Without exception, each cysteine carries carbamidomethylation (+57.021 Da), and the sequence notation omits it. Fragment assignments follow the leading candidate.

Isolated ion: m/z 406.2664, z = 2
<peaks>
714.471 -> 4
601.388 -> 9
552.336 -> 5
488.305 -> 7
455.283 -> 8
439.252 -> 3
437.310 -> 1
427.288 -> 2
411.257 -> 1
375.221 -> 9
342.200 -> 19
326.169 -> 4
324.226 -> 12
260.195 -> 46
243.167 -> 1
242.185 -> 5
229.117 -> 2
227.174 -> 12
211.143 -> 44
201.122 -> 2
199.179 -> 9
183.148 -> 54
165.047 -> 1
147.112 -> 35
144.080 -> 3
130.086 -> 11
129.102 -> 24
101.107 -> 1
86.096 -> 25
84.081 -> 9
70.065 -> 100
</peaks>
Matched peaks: 70.07 imm P; 84.08 imm K-17; 86.10 imm L/I; 101.11 imm K; 129.10 y1-18; 130.09 y1-17; 147.11 y1; 183.15 a2; 199.18 int(LI-28); 201.12 int(ID-28); 211.14 b2; 227.17 int(LI); 229.12 int(ID); 242.19 y2-18; 243.17 y2-17; 260.20 y2; 324.23 b3; 342.20 int(IID); 375.22 y3; 437.31 b4; 455.28 int(LIID); 488.31 y4; 552.34 b5; 601.39 y5; 714.47 y6
Leading candidate: PLIIDIK, almost certain
Monoisotopic mass: 810.5215 Da
Matched intensity: 97%
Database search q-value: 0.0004
Neutral mass: 810.518 Da

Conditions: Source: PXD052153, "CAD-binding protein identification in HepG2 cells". Sample from Homo sapiens. The sample: strain: HepG2; material: cell lysate; genotype: stable expression of FLAG-tagged CAD; treatment: pull-down with bait FLAG-CAD; extract: anti-FLAG M2 affinity purification, on-bead tryptic digest. The proteins underwent trypsin digestion. Fragmentation by HCD; spectra measured on Q Exactive.